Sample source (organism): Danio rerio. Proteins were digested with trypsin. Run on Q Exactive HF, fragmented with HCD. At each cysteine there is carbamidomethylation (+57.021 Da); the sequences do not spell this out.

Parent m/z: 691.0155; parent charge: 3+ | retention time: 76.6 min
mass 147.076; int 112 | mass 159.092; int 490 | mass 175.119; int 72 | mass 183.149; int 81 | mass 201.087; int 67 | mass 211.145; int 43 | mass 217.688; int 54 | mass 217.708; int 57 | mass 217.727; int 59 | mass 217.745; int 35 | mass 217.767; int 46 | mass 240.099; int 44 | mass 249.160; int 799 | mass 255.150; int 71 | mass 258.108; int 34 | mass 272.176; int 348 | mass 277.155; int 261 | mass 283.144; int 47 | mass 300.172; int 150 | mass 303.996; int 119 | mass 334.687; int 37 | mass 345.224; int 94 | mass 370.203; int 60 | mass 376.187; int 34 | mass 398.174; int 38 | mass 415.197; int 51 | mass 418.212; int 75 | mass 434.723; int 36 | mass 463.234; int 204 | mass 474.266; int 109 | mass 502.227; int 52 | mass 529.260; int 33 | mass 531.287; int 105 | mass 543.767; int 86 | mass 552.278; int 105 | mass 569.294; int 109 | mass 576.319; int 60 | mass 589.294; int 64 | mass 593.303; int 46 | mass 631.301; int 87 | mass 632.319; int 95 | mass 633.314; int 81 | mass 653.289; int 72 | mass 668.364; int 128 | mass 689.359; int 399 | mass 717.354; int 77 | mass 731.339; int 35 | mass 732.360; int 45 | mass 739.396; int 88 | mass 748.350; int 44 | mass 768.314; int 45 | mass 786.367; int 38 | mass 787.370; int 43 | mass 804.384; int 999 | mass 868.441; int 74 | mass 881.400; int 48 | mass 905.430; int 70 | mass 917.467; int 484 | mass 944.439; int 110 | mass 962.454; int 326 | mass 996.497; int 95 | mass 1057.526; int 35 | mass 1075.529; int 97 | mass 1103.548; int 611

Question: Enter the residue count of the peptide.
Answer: The peptide is 20 residues long.

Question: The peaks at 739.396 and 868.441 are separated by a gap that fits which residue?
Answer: The match is glutamate (E): gap 129.045, residue mass 129.043.

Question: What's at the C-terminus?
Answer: Arginine (R)

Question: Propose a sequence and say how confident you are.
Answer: PLSAAEVAEQLGTSQDGIER
Probability correct: 0.99

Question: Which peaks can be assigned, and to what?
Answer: y1+ = 175.119 | a2+ = 183.149 | b2+ = 211.145 | y4+ = 474.266 | y10-H2O++ = 529.260 | b6+ = 569.294 | y5+ = 589.294 | y11-H2O++ = 593.303 | b7+ = 668.364 | y6+ = 717.354 | b8+ = 739.396 | y7-H2O+ = 786.367 | y7-NH3+ = 787.370 | y7+ = 804.384 | b9+ = 868.441 | y8+ = 905.430 | y9-H2O+ = 944.439 | y9+ = 962.454 | b10+ = 996.497 | y10-H2O+ = 1057.526 | y10+ = 1075.529

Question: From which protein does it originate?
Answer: Acetylserotonin O-methyltransferase (asmt2, A3KNM1), residues 47 to 66.

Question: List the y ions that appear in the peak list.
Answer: y1, y4, y5, y6, y7, y8, y9 and y10.

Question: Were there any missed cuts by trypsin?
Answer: Zero missed sites.